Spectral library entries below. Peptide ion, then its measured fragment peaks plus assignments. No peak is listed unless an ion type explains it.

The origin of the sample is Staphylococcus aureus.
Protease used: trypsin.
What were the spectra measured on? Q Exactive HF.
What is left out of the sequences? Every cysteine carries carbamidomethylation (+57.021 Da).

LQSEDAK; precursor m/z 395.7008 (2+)
```text
86.0971: 1000 imm L/I;
218.1503: 301 y2;
129.1026: 247 y1-18;
147.1130: 184 y1;
84.0815: 151 imm K-17;
549.2516: 135 y5;
332.1093: 132 internal SED;
333.1769: 96 y3;
84.0451: 94 imm E-18;
130.0865: 93 y1-17;
225.1236: 67 b2-17;
217.0819: 53 internal SE;
242.1501: 50 b2;
660.2839: 49 y6-17;
102.0555: 48 imm E;
200.1397: 47 y2-18;
101.0715: 32 imm Q;
189.0869: 28 internal SE-28;
462.2196: 23 y4;
201.1237: 21 y2-17;
245.0774: 19 internal ED
```
Estimated confidence: confident, 99%

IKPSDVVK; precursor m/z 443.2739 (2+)
```text
129.1026: 1000 y1-18;
84.0814: 207 imm K-17;
399.1877: 196 internal PSDV;
86.0971: 188 imm L/I;
300.1192: 180 internal PSD;
644.3617: 142 y6;
72.0815: 76 imm V;
70.0659: 66 imm P;
147.1130: 64 y1;
246.1814: 50 y2;
498.2558: 38 internal PSDVV;
130.0865: 35 y1-17;
345.2496: 25 y3;
282.1086: 25 internal PSD-18;
302.1359: 23 internal SDV;
547.3088: 21 y5;
242.1864: 19 b2;
322.6845: 19 y6^2;
460.2767: 16 y4;
225.1603: 11 b2-17;
101.1078: 11 imm K
```
Estimated confidence: confident, 99%